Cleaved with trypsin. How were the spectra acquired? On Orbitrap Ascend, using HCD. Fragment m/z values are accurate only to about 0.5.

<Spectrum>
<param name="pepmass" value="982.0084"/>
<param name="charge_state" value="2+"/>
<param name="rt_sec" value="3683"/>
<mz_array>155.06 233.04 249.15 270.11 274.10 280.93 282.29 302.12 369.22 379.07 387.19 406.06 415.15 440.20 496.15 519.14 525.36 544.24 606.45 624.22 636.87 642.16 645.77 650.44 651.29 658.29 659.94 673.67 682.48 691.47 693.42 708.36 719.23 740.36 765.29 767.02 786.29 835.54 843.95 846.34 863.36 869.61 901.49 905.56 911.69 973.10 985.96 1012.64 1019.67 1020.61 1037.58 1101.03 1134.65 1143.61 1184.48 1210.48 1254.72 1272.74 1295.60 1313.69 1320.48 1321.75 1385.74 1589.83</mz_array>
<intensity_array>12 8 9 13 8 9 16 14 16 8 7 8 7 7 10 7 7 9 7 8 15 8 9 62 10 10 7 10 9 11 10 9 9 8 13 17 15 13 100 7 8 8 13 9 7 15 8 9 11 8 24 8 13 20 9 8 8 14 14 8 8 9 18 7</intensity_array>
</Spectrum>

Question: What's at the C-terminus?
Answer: Lysine (K).

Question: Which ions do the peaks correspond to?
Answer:
m/z 155.06: y_1
m/z 270.11: y_2
m/z 369.22: y_3
m/z 440.20: y_4
m/z 650.44: y_6
m/z 765.29: y_7
m/z 901.49: y_8
m/z 1143.61: y_10
m/z 1272.74: y_11
m/z 636.87: y_11²⁺
m/z 1385.74: y_12
m/z 693.42: y_12²⁺
m/z 767.02: y_13²⁺
m/z 1589.83: y_14
m/z 843.95: y_15²⁺
m/z 691.47: b_6
m/z 1313.69: b_11
m/z 1012.64: y_9-NH3
m/z 1254.72: y_11-H2O
m/z 1295.60: b_11-H2O
m/z 249.15: a_2
m/z 973.10: parent-H2O²⁺
m/z 651.29: y_6 13C

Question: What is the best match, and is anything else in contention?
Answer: EFPGFLENQK[Label:13C(6)15N(2)]DPLAVDK[Label:13C(6)15N(2)]
Confidence: high, 99%

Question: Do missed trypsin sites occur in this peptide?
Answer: No, none.

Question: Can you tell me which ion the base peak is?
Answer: Identity of m/z 843.95: y_15²⁺ - the last 15 residues (PGFLENQKDPLAVDK), charge 2+.